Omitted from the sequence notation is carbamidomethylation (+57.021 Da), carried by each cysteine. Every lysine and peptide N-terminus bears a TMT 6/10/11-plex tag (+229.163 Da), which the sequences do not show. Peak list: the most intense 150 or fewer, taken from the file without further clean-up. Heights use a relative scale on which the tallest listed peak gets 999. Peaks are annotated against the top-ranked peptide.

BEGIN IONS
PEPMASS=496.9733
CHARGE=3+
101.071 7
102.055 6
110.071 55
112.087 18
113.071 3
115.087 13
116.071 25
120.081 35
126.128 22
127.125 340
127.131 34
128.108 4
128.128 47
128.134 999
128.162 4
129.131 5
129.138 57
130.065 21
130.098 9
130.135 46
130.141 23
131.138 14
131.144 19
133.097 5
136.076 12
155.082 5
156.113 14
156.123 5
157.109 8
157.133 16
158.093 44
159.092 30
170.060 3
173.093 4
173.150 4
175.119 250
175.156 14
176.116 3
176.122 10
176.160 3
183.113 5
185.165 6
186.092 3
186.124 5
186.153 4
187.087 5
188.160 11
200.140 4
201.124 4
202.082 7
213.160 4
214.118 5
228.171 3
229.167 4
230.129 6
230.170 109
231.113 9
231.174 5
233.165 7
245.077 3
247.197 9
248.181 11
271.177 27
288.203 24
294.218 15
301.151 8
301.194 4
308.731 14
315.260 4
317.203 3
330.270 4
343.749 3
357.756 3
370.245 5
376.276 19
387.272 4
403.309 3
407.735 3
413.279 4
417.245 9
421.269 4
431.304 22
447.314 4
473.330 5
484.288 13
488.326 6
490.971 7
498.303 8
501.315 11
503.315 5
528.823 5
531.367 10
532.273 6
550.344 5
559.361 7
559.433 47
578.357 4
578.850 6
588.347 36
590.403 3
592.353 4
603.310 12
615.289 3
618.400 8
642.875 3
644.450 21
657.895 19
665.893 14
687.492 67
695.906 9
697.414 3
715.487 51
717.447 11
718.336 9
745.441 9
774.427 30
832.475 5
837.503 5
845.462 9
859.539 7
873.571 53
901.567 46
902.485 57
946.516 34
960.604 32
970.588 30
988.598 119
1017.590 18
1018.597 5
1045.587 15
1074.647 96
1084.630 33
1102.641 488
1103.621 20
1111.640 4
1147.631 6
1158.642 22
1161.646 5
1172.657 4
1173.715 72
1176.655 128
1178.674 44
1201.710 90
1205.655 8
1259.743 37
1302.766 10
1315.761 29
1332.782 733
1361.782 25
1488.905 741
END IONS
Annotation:
112.087  imm. R-NH3
126.128  reporter ion
127.125  reporter ion
127.131  reporter ion
128.128  reporter ion
128.134  reporter ion
129.131  reporter ion
129.138  reporter ion
130.135  reporter ion
130.141  reporter ion
131.138  reporter ion
131.144  reporter ion
157.109  y1-H2O
158.093  y1-NH3
159.092  imm. W
175.119  y1
176.122  y1 iso1
230.170  intact tag
231.174  intact tag iso1
271.177  y2-NH3
288.203  y2
294.218  b1++
301.151  internal SNV
370.245  y3-NH3
387.272  y3
484.288  y4-NH3
490.971  prec-H2O+++
501.315  y4
559.433  a1
588.347  y5
592.353  b7-H2O++
644.450  b2
657.895  b8++
687.492  a3
715.487  b3
774.427  y6
845.462  y7
873.571  a4
901.567  b4
902.485  y8
960.604  a5
970.588  b5-H2O
988.598  b5
1074.647  a6
1084.630  b6-H2O
1102.641  b6
1173.715  a7
1201.710  b7
1488.905  prec
Match: KGAWSNVLR (very strong)
Molecular formula: C62[13C]8H115N17[15N]2O16; Error: +0.2 ppm; Explained intensity: 71%; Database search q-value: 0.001; Measured neutral mass: 1487.898 Da; Residues the ladder does not order: none

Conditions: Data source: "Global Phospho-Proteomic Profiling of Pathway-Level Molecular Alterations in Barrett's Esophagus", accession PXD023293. The biological source of the sample is Homo sapiens. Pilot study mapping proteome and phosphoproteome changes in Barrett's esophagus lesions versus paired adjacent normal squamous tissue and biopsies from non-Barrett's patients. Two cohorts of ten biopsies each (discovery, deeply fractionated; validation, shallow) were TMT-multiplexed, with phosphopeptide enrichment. Recorded for this sample: material: esophageal biopsy; multiplexed: Barrett's esophagus, paired adjacent normal and non-Barrett's control biopsies. Enzyme: trypsin. Tandem mass spectra were obtained on Q Exactive HF-X. The peak lists were processed by MaxQuant, which moves fragments of known charge to their 1+ m/z.